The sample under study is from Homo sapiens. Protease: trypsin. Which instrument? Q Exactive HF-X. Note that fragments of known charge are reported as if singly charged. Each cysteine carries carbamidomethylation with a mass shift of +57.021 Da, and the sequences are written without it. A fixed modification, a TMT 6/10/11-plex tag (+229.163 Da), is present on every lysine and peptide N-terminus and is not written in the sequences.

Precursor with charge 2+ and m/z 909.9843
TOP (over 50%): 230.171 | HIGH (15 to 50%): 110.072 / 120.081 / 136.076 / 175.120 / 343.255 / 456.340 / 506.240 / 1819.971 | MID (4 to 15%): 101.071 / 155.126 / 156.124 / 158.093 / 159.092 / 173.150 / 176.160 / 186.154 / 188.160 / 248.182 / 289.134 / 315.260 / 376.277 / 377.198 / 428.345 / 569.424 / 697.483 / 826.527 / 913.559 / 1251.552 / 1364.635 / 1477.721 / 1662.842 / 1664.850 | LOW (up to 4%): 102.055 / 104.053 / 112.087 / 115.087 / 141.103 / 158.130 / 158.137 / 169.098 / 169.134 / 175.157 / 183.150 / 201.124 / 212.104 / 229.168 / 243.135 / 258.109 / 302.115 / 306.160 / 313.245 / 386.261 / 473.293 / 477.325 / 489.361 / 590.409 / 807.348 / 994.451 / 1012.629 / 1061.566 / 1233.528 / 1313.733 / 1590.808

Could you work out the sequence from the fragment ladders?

The uncharged mass of the precursor at m/z 909.9843 (2+) is 1817.954 Da.

y series, read from the C-terminus, starting from water plus a proton (19.018):
y1 175.120: +156.102 = R
y2 306.160: +131.040 = M
y3 377.198: +71.038 = A
y4 506.240: +129.042 = E
y6 807.348: +301.108 = maybe D + W; order not shown
Taking the last y ion from MH+ leaves 1011.61 = residues left unassigned

b series (read from the N-terminus; start 1.007, a proton):
b1 343.255: +342.248 = L/I with the terminal +229.16
b2 456.340: +113.085 = L/I
b3 569.424: +113.084 = L/I
b4 697.483: +128.059 = Q
b5 826.527: +129.044 = E
b6 913.559: +87.032 = S
b7 1012.629: +99.070 = V
b9 1313.733: +301.104 = maybe D + W; order not shown

From these steps alone: LLLQESV[301.104 Da]EAMR. Read L as L or I.

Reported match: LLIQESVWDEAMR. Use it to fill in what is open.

301.104: WD, 301.106 by calculation
The whole peptide comes to 1817.955 Da, against 1817.954 measured.

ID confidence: 0.99
Fragment annotation:
175.120 → y1
306.160 → y2
377.198 → y3
506.240 → y4
807.348 → y6
343.255 → b1
456.340 → b2
569.424 → b3
697.483 → b4
826.527 → b5
913.559 → b6
1012.629 → b7
1313.733 → b9
158.093 → y1-NH3
289.134 → y2-NH3
1233.528 → y10-NH3
315.260 → a1
428.345 → a2
101.071 → imm Q
102.055 → imm E
104.053 → imm M
112.087 → imm R-NH3
159.092 → imm W
230.171 → cleaved tag